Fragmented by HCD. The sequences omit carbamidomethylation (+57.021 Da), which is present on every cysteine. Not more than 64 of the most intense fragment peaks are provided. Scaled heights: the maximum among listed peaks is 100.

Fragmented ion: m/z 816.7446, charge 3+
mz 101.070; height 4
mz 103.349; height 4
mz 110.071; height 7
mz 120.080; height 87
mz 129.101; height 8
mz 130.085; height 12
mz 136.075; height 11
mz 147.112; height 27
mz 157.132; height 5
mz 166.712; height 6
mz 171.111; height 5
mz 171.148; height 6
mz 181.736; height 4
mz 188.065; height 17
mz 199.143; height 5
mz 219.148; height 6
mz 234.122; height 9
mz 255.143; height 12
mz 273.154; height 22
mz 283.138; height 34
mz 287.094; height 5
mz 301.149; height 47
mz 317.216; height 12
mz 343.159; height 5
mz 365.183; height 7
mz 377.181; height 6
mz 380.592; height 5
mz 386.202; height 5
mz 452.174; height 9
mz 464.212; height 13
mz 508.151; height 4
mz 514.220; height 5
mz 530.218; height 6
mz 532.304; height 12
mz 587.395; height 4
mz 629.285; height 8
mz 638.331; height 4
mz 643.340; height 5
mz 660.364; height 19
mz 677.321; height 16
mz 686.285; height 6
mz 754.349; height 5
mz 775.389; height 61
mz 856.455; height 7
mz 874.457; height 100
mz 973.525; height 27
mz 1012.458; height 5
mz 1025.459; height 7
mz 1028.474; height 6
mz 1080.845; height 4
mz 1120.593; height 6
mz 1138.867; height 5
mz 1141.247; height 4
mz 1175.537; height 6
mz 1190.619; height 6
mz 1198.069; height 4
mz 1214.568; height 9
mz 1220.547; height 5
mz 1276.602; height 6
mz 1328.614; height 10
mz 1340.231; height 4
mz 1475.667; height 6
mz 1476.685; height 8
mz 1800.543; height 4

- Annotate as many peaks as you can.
  101.070 Q immonium, 110.071 H immonium, 120.080 F immonium, 129.101 y1-H2O, 130.085 y1-NH3, 136.075 Y immonium, 147.112 y1, 171.111 internal-AV, 171.148 internal-VV-CO, 188.065 b2, 199.143 internal-VV, 273.154 a3, 283.138 b3-H2O, 301.149 b3, 317.216 y3, 343.159 internal-VDQ, 377.181 internal-YNV, 386.202 internal-SQAV, 464.212 b4, 532.304 y5, 643.340 y6-NH3, 660.364 y6, 677.321 b6, 775.389 y7, 856.455 y8-H2O, 874.457 y8, 973.525 y9, 1120.593 y10, 1214.568 b11, 1328.614 b12

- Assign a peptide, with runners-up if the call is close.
  (+43.01)-GSLYNVLHEGTNFVVDQSQAVK
Chance of being right: 99%
Close rivals: none

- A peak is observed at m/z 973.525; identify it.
  The peak at m/z 973.525 is y9: the last 9 residues (VVDQSQAVK), charge 1+.

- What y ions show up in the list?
  y1, y3, y5, y6, y7, y8, y9 and y10.

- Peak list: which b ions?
  b2, b3, b4, b6, b11 and b12.